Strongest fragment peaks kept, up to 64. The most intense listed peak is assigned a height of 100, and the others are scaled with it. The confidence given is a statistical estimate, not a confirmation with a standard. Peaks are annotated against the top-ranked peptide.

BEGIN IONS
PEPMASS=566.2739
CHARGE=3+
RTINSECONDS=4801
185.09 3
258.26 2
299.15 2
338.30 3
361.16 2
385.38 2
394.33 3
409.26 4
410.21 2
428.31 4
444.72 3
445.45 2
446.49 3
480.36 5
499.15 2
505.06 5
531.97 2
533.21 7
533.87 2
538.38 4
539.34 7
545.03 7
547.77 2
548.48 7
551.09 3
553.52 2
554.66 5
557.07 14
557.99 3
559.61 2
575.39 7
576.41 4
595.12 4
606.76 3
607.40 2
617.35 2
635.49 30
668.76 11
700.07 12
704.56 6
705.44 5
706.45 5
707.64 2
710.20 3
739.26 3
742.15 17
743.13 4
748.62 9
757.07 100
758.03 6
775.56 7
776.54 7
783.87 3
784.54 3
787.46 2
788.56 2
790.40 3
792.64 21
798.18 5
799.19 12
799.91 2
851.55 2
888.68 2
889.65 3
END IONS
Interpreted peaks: 787.46 y6 | 606.76 y9++ +FYD | 635.49 y10++ +G | 700.07 y11++ +E | 757.07 y12++ +N | 792.64 y13++ +A | 299.15 b3 +LAN | 428.31 b4 +E
Putative IDs:
1. LANEGFYDGLTFH[Carbamidomethyl]R 70%

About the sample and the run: Biological source: Bacillus subtilis subsp. subtilis str. 168. Experimental condition: strain: 168 trp+; material: cells; extract: trypsin digest; method: LTQ Orbitrap Elite, CID. The sample was digested using trypsin. Fragmentation | CID. Fragments were measured at unit resolution, so match them within 0.5 m/z.